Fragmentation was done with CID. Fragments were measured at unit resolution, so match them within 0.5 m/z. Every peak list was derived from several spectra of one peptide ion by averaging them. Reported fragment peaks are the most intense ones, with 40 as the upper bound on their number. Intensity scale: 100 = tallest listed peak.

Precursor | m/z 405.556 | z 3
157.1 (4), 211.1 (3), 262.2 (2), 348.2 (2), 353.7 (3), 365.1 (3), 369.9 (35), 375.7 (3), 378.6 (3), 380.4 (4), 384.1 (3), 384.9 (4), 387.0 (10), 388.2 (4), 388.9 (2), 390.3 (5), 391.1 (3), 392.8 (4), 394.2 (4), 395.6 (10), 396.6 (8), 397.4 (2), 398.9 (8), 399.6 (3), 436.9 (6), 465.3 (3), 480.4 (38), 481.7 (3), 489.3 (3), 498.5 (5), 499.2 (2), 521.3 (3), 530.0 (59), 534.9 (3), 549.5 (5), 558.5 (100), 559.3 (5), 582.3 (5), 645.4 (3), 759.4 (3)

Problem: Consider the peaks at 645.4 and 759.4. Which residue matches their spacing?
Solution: That is a gap of 114.0, so it matches asparagine (N) (residue mass 114.0).

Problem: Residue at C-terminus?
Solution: Lysine (K)

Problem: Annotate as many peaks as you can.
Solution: 262.2 is y2; 645.4 is y5; 759.4 is y6; 380.4 is y6(2+); 436.9 is y7(2+); 480.4 is y8(2+); 530.0 is y9(2+); 558.5 is y10(2+); 157.1 is b2; 534.9 is b10(2+)

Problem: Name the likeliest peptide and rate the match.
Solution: VGVSINFVHDK [almost certain]

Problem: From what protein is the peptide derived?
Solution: ATP-dependent RNA helicase dbp5 (dbp5, Q09747), residues 455 to 465.

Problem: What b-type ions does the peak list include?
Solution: b2 and b10.

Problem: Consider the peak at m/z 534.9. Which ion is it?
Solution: m/z 534.9, ion b10(2+), the first 10 residues (VGVSINFVHD), charge 2+.

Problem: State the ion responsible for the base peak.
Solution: It is y10(2+) at m/z 558.5: the last 10 residues (GVSINFVHDK), charge 2+.